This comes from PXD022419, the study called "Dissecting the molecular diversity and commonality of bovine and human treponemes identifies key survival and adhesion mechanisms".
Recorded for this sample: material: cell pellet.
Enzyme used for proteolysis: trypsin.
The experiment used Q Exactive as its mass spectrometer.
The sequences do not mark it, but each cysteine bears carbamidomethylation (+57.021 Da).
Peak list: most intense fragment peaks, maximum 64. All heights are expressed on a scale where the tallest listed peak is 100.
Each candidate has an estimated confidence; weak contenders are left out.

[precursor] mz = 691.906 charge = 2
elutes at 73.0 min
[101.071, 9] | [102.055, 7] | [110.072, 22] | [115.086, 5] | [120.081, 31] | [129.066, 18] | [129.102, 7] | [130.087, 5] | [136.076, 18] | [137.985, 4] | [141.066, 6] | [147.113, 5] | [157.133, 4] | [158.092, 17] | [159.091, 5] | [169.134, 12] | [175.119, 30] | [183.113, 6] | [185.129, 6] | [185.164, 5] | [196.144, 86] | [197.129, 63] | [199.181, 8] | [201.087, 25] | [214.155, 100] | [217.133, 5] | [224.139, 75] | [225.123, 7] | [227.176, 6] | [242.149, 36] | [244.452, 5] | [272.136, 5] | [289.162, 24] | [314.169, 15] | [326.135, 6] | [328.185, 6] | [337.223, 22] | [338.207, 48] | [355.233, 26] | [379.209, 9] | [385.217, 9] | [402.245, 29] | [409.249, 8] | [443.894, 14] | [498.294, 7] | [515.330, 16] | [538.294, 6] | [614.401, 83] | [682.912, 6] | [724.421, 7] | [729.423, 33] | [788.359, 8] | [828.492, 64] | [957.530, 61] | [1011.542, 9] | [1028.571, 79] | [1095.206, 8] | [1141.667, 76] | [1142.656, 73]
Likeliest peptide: QLLAEVDVLLGGR, 99%
Chemical formula: C61H107N17O19; Protein: ATP-dependent zinc metalloprotease FtsH (ftsH, A0A0B7GPU4); Location: 514-526; Observed mass: 1381.797 Da; Order not shown by the fragments: Q1-L2
Matched peaks:
ion	m/z
a1+	101.07
imm. E	102.06
internal LA-CO	157.13
y1-NH3+	158.09
y1+	175.12
internal LA	185.13
internal LL-CO	199.18
internal AE	201.09
a2+	214.16
b2-H2O+	224.14
b2-NH3+	225.12
internal LL	227.18
b2+	242.15
y3-NH3+	272.14
y3+	289.16
internal LAE	314.17
internal DVL	328.19
b3-H2O+	337.22
b3-NH3+	338.21
b3+	355.23
y4-NH3+	385.22
y4+	402.25
b4-NH3+	409.25
y5-NH3+	498.29
y5+	515.33
b5-NH3+	538.29
y6+	614.40
y7+	729.42
y8+	828.49
y9+	957.53
y10-NH3+	1011.54
y10+	1028.57
y11+	1141.67